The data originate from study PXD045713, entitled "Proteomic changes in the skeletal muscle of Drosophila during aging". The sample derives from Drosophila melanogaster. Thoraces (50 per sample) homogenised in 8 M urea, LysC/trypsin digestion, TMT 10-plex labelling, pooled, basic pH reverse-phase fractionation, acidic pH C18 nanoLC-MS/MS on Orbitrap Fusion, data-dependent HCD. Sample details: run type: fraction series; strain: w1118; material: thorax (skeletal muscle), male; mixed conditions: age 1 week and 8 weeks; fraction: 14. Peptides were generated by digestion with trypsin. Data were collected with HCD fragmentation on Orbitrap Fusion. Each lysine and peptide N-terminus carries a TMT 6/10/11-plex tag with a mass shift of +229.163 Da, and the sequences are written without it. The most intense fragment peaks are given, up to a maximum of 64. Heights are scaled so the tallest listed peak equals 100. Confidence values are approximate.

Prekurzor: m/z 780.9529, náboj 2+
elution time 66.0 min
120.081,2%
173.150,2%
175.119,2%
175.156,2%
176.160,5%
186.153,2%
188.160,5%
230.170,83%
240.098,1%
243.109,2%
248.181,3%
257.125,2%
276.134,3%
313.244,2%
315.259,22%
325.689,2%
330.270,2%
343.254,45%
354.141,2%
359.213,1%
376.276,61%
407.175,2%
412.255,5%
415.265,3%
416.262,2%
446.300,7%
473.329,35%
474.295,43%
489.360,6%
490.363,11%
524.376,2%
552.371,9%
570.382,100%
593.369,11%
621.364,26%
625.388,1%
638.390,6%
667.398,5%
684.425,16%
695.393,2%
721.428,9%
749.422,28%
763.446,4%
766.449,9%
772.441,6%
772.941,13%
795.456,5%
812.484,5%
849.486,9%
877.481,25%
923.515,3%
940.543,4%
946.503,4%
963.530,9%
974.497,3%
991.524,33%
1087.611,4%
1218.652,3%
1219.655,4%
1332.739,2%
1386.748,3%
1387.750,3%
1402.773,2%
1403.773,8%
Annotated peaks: 376.276 y1 +K, 473.329 y2 +P, 570.382 y3 +P, 684.425 y4 +N, 812.484 y5 +Q, 940.543 y6 +Q, 1087.611 y7 +F, 1218.652 y8 +M, 343.254 b1 +L, 474.295 b2 +M, 621.364 b3 +F, 749.422 b4 +Q, 877.481 b5 +Q, 991.524 b6 +N, 552.371 y3-H2O, 667.398 y4-NH3, 795.456 y5-NH3, 923.515 y6-NH3, 974.497 b6-NH3, 315.259 a1, 446.300 a2, 593.369 a3, 721.428 a4, 849.486 a5, 963.530 a6, 772.441 p-NH3²⁺, 243.109 int QN, 257.125 int QQ, 276.134 int FQ, 407.175 int MFQ, 120.081 immonium F, 230.170 cleaved tag, 1219.655 y8 isotope
Potential peptides:
* LMFQQNPPK 99%
Modifications: only the fixed ones | Cleavages seen: 8 of 8 | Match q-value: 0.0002 | Precursor neutral mass: 1559.891 Da | Residues the ladder does not order: none